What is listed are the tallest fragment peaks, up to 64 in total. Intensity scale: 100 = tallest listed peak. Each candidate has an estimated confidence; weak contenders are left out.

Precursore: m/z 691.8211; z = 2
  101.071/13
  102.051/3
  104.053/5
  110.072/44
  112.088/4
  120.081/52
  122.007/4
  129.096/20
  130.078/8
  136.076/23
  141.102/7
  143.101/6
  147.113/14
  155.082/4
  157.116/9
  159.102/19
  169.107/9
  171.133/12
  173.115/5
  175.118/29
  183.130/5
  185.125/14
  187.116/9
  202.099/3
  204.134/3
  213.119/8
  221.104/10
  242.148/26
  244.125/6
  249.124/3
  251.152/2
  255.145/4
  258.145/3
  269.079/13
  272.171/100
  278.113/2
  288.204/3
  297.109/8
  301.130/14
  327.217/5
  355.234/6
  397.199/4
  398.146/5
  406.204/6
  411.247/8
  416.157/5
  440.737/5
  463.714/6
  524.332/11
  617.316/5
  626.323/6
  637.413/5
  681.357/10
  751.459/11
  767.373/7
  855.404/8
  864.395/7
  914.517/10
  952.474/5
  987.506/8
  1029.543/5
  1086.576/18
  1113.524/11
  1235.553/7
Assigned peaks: 110.072 (Imm-H) | 112.088 (Imm-R-NH3) | 120.081 (Imm-F) | 136.076 (Imm-Y) | 175.118 (y1) | 269.079 (a2) | 411.247 (y3) | 524.332 (y4) | 637.413 (y5) | 751.459 (y6) | 914.517 (y7) | 1029.543 (y8) | 1086.576 (y9) | 1235.553 (y10)
ID: FC(mmts)GDYNILHVR
Est. probability: 0.99
Mods: methylthio (MMTS) blocking on C2; Elemental formula: C61H91N17O16S2; Theoretical neutral mass: 1381.6271 Da; Protein match: Phosphoglucomutase 2 like 1 (PGM2L1, F1NAA5); Position in protein: 518-528; Protein's organism: Gallus gallus; Measured neutral mass: 1381.628 Da; Order not shown by the fragments: H9-V10

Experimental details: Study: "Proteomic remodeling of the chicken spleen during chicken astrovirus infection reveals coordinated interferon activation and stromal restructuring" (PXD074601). Organism of origin: Gallus gallus. The digesting enzyme was trypsin. Instrument: Q Exactive.